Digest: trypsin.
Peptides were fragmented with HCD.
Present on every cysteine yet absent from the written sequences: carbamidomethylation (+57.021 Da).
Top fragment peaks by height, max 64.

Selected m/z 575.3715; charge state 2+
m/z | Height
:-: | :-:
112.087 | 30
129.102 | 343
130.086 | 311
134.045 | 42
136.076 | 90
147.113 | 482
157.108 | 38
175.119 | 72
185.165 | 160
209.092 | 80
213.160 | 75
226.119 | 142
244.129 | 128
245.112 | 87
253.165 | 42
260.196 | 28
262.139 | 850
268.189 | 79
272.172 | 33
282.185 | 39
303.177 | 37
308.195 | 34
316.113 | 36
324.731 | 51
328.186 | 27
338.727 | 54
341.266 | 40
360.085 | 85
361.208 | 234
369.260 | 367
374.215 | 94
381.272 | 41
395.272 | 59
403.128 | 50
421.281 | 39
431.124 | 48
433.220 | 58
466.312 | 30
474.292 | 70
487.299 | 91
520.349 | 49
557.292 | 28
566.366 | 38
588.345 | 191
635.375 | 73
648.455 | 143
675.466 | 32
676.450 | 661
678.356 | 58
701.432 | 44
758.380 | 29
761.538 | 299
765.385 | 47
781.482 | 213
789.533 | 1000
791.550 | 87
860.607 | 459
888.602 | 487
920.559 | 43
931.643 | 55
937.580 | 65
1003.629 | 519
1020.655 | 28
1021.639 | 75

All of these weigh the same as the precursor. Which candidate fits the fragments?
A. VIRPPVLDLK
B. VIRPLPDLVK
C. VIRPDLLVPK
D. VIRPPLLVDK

Candidate D.

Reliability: confident, 99%
Peak annotations: {"Imm-R-NH3": 112.09, "y1-H2O": 129.10, "y1-NH3": 130.09, "y1": 147.11, "a2": 185.17, "b2": 213.16, "y2-H2O": 244.13, "y2-NH3": 245.11, "y2": 262.14, "b5 2+": 282.19, "internal PPL": 308.20, "internal LVD": 328.19, "b6 2+": 338.73, "a3": 341.27, "y3": 361.21, "b3": 369.26, "b7 2+": 395.27, "internal PPLL": 421.28, "b4": 466.31, "y4": 474.29, "internal PPLLV": 520.35, "precursor-H2O 2+": 566.37, "internal PPLLVD": 635.38, "a6": 648.46, "b6": 676.45, "a7": 761.54, "y7": 781.48, "b7": 789.53, "a8": 860.61, "b8": 888.60, "y8-NH3": 920.56, "y8": 937.58, "b9": 1003.63}